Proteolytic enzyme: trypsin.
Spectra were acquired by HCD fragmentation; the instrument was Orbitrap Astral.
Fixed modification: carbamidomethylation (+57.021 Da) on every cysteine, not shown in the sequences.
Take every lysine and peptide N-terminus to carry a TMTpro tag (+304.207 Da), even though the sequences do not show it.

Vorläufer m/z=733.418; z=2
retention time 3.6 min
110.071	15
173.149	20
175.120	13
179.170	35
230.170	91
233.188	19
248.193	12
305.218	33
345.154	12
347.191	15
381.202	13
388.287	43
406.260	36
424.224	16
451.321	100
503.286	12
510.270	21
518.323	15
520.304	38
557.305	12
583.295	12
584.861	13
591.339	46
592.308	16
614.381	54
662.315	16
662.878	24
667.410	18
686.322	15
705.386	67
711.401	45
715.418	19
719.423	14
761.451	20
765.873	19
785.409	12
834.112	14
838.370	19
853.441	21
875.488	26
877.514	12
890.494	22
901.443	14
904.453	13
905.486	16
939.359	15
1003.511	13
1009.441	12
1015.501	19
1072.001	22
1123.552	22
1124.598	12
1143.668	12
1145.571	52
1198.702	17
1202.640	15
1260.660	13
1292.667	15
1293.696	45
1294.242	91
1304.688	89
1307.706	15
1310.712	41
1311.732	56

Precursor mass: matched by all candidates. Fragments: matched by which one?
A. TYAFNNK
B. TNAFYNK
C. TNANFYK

TNANFYK, option C. How many b and y ions match? 3 for A, 6 for B and 9 for C.

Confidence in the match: high
Peak annotations:
m/z 406.260: b1
m/z 451.321: y1
m/z 520.304: b2
m/z 591.339: b3
m/z 614.381: y2
m/z 705.386: b4
m/z 761.451: y3
m/z 875.488: y4
m/z 1015.501: b6